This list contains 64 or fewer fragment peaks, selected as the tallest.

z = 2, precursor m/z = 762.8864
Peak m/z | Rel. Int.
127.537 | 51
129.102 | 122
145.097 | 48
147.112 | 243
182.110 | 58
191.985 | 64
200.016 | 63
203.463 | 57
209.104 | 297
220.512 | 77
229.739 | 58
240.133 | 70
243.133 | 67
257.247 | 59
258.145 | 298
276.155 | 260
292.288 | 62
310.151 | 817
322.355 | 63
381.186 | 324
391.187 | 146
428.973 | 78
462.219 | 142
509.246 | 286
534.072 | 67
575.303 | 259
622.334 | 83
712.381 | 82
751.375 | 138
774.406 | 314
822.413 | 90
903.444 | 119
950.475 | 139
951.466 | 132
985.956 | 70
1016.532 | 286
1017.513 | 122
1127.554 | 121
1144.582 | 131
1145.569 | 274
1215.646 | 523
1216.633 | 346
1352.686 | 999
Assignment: TAHAQLEAQLADEK (confidence 99%)
Modified residues: none; Chemical formula: C64H105N19O24; Calculated monoisotopic mass: 1523.7580 Da; Cleavages seen: 12 of 13; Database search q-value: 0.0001; Source protein: TATA element modulatory factor (LOC113498367, A0A7E5W0R4); Species: Trichoplusia ni
Fragment assignments: 129.102 is y1-18, 145.097 is a2, 147.112 is y1, 209.104 is int(AH), 243.133 is int(LE), 258.145 is y2-18, 276.155 is y2, 310.151 is b3, 381.186 is b4, 391.187 is y3, 462.219 is y4, 509.246 is b5, 575.303 is y5, 622.334 is b6, 751.375 is b7, 774.406 is y7, 822.413 is b8, 903.444 is y8, 950.475 is b9, 1016.532 is y9, 1127.554 is y10-17, 1144.582 is y10, 1215.646 is y11, 1352.686 is y12

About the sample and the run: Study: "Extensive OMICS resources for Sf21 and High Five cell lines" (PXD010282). The study's record names Spodoptera frugiperda and Trichoplusia ni. Sample conditions: strain: High Five; material: cells; extract: tryptic peptides, high pH reversed-phase prefractionated; method: MaxQuant Andromeda peak list, HCD FTMS. The enzyme used for digestion was trypsin. The peak lists were processed by MaxQuant, which moves fragments of known charge to their 1+ m/z.